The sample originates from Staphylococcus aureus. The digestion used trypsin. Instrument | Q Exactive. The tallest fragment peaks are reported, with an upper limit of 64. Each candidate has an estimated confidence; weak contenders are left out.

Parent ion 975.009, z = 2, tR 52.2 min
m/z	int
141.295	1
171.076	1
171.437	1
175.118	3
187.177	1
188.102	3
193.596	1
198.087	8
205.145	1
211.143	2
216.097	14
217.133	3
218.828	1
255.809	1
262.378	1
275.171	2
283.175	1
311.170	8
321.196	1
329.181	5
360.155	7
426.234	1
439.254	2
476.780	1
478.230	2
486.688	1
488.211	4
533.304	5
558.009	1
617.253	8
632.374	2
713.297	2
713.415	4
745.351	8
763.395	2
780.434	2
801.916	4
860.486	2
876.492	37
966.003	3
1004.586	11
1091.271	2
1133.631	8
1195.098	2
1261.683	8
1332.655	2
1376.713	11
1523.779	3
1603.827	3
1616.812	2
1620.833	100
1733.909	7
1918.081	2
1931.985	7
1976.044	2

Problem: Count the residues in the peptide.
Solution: Number of residues: 17.

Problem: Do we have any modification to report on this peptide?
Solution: No, none.

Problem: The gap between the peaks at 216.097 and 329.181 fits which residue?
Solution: The difference is 113.084, which corresponds to leucine or isoleucine (L/I), residue mass 113.084.

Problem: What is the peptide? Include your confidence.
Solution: NTIPFDQEKPFVTSGIR (99%)

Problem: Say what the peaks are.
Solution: y1 175.118, a2 188.102, b2-18 198.087, int. IP 211.143, b2 216.097, b3-18 311.170, b3 329.181, int. PFD 360.155, b4 426.234, int. PFDQ 488.211, y5 533.304, int. PFDQE 617.253, y6 632.374, int. PFDQEK 745.351, y14-18^2+ 801.916, y8 876.492, prec-18^2+ 966.003, y9 1004.586, y10 1133.631, y11 1261.683, y12 1376.713, y13 1523.779, y14 1620.833, y15 1733.909

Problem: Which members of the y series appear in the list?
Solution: y1, y5, y6, y8, y9, y10, y11, y12, y13, y14 and y15.

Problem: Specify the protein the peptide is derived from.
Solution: Serine hydroxymethyltransferase (glyA, P66803), residues 342 to 358.

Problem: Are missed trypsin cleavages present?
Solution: It has none.

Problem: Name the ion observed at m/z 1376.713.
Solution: m/z 1376.713 = y12; the last 12 residues (DQEKPFVTSGIR), charge 1+.